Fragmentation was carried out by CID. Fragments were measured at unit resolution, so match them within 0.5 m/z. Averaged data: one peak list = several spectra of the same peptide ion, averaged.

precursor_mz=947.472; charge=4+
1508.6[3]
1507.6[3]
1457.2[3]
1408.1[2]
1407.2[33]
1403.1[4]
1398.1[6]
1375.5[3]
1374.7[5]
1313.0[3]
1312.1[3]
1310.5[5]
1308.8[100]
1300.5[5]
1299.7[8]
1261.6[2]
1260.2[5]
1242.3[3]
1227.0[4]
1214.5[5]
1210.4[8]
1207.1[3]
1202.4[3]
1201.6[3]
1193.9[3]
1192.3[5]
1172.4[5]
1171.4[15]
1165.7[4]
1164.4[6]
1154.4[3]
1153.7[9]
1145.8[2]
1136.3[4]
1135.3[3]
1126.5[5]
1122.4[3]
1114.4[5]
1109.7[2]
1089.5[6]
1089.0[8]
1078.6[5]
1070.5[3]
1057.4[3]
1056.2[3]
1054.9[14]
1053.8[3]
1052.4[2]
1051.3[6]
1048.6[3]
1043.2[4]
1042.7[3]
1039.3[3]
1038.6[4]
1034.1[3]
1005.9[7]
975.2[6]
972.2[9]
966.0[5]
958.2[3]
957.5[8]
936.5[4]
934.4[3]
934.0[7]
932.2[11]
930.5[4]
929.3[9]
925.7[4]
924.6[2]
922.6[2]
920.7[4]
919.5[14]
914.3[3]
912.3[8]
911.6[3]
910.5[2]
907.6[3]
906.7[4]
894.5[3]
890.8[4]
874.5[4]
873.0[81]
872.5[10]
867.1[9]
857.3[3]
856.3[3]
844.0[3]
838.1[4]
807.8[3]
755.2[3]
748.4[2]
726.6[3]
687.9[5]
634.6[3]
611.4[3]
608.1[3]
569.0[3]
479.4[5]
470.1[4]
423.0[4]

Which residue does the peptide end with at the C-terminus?
Lysine [K].

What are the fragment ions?
423.0 y3 +FEK | 1051.3 y9 | 1164.4 y10 +L | 1153.7 y19^2 | 1210.4 y20^2 +N | 1308.8 y22^2 +PV | 873.0 y22^3 | 1171.4 b12 | 1299.7 y22-H2O^2 | 932.2 y24-H2O^3 | 929.3 b18-H2O^2 or b18-NH3^2 | 1052.4 y9 isotope | 1172.4 b12 isotope

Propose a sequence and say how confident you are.
  LPSLGSAFTTPVPVNETYTHNWPLLDTSHSTFEK: 99%

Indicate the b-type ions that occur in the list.
b12.

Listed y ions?
y3, y9, y10, y19, y20 and y22.

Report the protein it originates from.
Putative coatomer subunit alpha (SPBPJ4664.04, Q96WV5), residues 794 to 827.